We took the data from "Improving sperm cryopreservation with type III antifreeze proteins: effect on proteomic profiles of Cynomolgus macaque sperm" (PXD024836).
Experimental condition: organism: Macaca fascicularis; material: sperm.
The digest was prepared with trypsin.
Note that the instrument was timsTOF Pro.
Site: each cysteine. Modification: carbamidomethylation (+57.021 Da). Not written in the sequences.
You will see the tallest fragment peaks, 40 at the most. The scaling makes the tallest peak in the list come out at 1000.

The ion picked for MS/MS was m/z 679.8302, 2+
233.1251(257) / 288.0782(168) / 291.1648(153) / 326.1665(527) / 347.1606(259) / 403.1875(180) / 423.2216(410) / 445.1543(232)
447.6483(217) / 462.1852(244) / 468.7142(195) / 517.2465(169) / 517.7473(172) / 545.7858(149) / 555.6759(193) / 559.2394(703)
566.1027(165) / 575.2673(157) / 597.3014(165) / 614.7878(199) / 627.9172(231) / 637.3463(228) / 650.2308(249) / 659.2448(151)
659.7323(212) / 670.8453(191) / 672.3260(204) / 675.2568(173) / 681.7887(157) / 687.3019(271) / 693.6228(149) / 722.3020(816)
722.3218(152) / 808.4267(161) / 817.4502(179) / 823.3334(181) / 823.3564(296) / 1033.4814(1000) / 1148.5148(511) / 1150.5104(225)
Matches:
1) PLDPLTYPDGDR: 99%
Elemental formula: C60H91N15O21
Explained intensity: 56%
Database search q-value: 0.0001
Measured neutral mass: 1357.646 Da
Order not shown by the fragments: P1-L2, G10-R12
Ion assignments: internal-DGD = 288.0782 | b3 = 326.1665 | y3 = 347.1606 | b4 = 423.2216 | y4-NH3 = 445.1543 | y4 = 462.1852 | y8^2+ = 468.7142 | y9^2+ = 517.2465 | y9^2+ isotope = 517.7473 | y5 = 559.2394 | b6 = 637.3463 | y6 = 722.3020 | y7 = 823.3564 | y9 = 1033.4814 | y10 = 1148.5148